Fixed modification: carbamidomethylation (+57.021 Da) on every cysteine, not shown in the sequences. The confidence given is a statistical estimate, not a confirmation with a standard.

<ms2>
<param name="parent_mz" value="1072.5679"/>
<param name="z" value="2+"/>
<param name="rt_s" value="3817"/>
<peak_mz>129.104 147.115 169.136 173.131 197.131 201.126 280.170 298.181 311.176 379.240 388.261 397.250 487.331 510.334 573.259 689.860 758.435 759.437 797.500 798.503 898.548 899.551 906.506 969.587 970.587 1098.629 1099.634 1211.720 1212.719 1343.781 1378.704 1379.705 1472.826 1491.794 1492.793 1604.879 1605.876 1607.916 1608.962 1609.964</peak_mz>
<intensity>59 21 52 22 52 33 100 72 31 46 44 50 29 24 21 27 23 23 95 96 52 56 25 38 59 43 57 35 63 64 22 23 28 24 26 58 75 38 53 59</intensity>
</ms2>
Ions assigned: y1-H2O 129.104 | y1 147.115 | a2 173.131 | b2 201.126 | b3-H2O 311.176 | b5 573.259 | y8 906.506 | y12 1343.781 | y13 1472.826
Peptide call: TVQDEVEPLVQALVIEM(ox)SK
Probability correct: 0.90
Mods: oxidation on M17 | Monoisotopic mass: 2143.1082 Da | Error: +6.1 ppm | Bonds covered: 6 of 18

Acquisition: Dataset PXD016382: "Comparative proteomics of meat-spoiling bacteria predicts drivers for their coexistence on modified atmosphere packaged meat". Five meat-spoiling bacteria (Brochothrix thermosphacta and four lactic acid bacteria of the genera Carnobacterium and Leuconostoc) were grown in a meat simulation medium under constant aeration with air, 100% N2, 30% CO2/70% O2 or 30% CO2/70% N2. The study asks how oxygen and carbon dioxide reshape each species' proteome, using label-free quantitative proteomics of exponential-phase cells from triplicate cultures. Sample details: material: bacterial cells; medium: meat simulation medium; time: exponential growth phase. Digest: trypsin. Which instrument and fragmentation? Q Exactive HF-X and HCD.